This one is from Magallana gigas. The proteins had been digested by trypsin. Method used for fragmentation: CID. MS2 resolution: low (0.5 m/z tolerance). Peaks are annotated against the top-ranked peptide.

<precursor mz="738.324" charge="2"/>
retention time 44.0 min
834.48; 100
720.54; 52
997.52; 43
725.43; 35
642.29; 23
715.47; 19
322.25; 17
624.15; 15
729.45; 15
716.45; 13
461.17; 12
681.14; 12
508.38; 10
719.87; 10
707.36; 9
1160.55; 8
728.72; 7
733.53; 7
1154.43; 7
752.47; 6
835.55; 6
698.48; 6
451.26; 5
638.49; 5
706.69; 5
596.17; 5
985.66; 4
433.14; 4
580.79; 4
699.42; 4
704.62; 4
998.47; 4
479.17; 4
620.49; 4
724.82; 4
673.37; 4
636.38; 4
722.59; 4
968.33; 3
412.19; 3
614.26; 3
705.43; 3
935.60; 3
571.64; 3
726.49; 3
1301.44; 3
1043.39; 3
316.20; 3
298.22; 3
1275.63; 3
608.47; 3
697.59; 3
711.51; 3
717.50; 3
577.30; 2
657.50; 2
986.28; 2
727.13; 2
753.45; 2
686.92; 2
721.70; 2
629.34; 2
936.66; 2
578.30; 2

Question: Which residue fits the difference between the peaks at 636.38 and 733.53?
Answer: The observed gap, 97.15, agrees with the residue mass of proline (P), 97.05.

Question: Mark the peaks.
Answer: 322.25 (y2 +FR); 508.38 (y4 +GE); 636.38 (y5 +Q); 733.53 (y6 +P); 834.48 (y7 +T); 997.52 (y8 +Y); 1160.55 (y9 +Y); 580.79 (y9 2+); 1275.63 (y10 +D); 316.20 (b3 +EAD); 479.17 (b4 +Y); 642.29 (b5 +Y); 968.33 (b8 +TPQ); 1154.43 (b10 +GE); 1301.44 (b11 +F); 715.47 (y6-H2O); 298.22 (b3-H2O); 461.17 (b4-H2O); 624.15 (b5-H2O); 725.43 (b6-H2O); 614.26 (a5); 729.45 (precursor-H2O 2+); 726.49 (b6-H2O isotope); 835.55 (y7 isotope); 998.47 (y8 isotope)

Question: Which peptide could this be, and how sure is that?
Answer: EADYYTPQGEFR 99%

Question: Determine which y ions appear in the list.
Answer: y2, y4, y5, y6, y7, y8, y9 and y10.